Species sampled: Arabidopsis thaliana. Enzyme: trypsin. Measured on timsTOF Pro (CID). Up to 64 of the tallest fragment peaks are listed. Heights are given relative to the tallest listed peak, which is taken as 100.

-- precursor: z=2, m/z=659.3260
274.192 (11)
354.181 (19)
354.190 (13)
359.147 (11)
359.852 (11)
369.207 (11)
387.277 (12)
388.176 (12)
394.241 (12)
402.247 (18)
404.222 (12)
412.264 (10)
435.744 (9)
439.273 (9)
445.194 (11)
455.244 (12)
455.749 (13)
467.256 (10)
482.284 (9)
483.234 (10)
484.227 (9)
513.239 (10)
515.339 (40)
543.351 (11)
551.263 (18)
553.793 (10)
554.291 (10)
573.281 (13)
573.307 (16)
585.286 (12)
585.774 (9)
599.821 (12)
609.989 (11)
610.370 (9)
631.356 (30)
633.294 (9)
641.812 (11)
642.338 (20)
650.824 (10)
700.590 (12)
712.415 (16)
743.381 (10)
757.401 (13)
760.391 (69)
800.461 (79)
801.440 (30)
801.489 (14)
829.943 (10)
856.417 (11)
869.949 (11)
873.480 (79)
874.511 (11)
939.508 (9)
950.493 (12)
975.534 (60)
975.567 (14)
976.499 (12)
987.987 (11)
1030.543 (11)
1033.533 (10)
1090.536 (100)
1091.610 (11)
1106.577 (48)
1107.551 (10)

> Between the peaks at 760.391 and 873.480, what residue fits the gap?
The spacing of 113.089 matches leucine or isoleucine (L/I), whose residue mass is 113.084.

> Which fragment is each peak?
m/z 274.192: y2
m/z 387.277: y3
m/z 631.356: y5
m/z 760.391: y6
m/z 873.480: y7
m/z 1090.536: y9
m/z 445.194: b4
m/z 650.824: precursor-17^2

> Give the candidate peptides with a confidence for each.
NLGC[+57.0215]LEEDIVR
Probability: 0.99
Lower-ranked matches: none found

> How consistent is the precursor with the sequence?
Calculated m/z: 659.3270; error: -1.5 ppm.

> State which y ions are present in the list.
y2, y3, y5, y6, y7 and y9.